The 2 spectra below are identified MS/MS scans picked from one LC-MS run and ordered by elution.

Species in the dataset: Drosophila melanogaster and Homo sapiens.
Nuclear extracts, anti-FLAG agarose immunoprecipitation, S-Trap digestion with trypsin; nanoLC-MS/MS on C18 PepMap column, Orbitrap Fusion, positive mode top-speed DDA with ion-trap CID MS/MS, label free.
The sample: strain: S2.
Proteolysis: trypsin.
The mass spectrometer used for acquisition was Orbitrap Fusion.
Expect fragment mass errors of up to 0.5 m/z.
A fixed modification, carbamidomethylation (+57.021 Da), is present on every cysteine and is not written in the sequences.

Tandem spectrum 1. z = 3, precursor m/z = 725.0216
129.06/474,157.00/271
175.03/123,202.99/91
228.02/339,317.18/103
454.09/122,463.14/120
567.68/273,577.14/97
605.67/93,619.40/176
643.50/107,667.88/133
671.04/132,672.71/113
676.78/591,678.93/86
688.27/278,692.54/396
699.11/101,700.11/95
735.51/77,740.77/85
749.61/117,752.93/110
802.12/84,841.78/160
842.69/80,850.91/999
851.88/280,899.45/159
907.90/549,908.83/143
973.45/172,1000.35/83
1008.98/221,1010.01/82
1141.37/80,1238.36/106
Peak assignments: 317.18 is y(3), 454.09 is y(4), 1141.37 is y(11), 1238.36 is y(12), 688.27 is y(13)^2+, 752.93 is y(14)^2+, 802.12 is y(15)^2+, 850.91 is y(16)^2+, 567.68 is y(16)^3+, 907.90 is y(17)^2+, 973.45 is y(18)^2+, 1008.98 is y(19)^2+, 157.00 is b(2), 228.02 is b(3), 671.04 is b(14)^2+, 676.78 is b(20)^3+, 129.06 is a(2) or y(1)-H2O
Possible identities:
* GVAMNPVEHPHGGGNHQHIGK (99%)

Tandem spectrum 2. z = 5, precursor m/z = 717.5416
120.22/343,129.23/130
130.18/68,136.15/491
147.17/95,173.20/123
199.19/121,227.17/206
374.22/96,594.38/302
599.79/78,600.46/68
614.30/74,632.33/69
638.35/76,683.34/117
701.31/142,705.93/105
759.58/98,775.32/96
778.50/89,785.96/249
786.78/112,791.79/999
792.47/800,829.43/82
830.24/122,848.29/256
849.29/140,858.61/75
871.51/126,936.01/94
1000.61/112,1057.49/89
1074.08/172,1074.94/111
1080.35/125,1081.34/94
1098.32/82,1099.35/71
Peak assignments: 147.17 is y(1), 374.22 is y(3), 638.35 is y(5), 775.32 is y(6), 599.79 is y(10)^2+, 778.50 is y(13)^2+, 871.51 is y(14)^2+, 936.01 is y(15)^2+, 1000.61 is y(16)^2+, 1074.08 is y(17)^2+, 759.58 is y(18)^3+, 791.79 is y(19)^3+, 829.43 is y(20)^3+, 858.61 is y(21)^3+, 614.30 is b(5), 701.31 is b(6), 848.29 is b(7), 1098.32 is b(9), 683.34 is b(6)-H2O, 1080.35 is b(9)-H2O or y(9)-NH3, 120.22 is immonium F, 136.15 is immonium Y, 849.29 is b(7) iso1, 1099.35 is b(9) iso1
Possible identities:
* KNEELSFYSLPEFEEWKNDTANHHTYNIK (99%)